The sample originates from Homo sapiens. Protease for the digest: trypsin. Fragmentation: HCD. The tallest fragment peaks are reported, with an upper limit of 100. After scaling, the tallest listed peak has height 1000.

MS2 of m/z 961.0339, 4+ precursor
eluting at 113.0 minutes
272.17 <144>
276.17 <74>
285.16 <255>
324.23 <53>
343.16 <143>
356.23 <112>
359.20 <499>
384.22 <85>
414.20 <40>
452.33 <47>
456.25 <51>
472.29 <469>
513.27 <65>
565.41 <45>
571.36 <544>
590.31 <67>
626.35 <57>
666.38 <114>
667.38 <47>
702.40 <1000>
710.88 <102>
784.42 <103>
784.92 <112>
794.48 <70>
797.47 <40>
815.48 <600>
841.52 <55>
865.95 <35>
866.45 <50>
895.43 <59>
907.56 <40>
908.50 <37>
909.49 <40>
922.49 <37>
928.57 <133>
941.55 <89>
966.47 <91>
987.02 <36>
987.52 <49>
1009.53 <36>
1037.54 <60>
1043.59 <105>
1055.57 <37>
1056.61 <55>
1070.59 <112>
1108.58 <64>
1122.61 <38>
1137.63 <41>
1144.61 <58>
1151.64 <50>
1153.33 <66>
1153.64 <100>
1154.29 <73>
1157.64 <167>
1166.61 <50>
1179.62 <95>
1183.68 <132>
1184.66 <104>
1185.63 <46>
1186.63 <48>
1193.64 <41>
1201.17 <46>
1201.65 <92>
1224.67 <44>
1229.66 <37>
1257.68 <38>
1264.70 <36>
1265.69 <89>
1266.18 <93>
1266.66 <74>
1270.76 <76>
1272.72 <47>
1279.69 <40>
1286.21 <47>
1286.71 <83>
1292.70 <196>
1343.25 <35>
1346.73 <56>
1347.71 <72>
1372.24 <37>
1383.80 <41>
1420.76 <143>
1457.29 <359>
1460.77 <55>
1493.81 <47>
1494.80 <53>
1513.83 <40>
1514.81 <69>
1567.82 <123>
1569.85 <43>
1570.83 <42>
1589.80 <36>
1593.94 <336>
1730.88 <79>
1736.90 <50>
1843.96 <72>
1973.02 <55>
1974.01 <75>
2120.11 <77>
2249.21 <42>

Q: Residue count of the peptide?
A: 32 amino acid residues.

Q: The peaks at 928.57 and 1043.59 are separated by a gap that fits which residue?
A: The separation is 115.02, consistent with aspartate (D) at residue mass 115.03.

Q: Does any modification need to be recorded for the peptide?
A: Modifications to report: none.

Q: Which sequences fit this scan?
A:
#1 VANVELYYRAIQFYLEFKPLLLNDLLMVLSPR: 99%

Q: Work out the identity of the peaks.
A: 272.17 y_2; 276.17 internal FK; 285.16 b_3; 324.23 internal PLL; 343.16 internal NVE; 356.23 a_4; 359.20 y_3; 384.22 b_4; 414.20 internal ANVE; 452.33 internal KPLL; 456.25 internal NVEL; 472.29 y_4; 513.27 b_5; 571.36 y_5; 590.31 b_10(2+); 626.35 b_6; 666.38 internal PLLLND; 702.40 y_6; 710.88 b_12(2+); 784.42 b_13(2+); 784.92 b_13(2+) 13C; 797.47 y_14(2+); 815.48 y_7; 865.95 b_14(2+); 866.45 b_14(2+) 13C; 922.49 b_15(2+); 928.57 y_8; 987.02 b_16(2+); 987.52 b_16(2+) 13C; 1043.59 y_9; 1108.58 b_9; 1157.64 y_10; 1179.62 b_10; 1229.66 b_20(2+); 1264.70 a_11; 1286.21 b_21(2+); 1286.71 b_21(2+) 13C; 1292.70 b_11; 1383.80 y_12; 1420.76 b_12; 1457.29 b_24(2+); 1513.83 b_25(2+); 1567.82 b_13; 1593.94 y_14; 1730.88 b_14; 1843.96 b_15; 1973.02 b_16; 1974.01 b_16 13C; 2120.11 b_17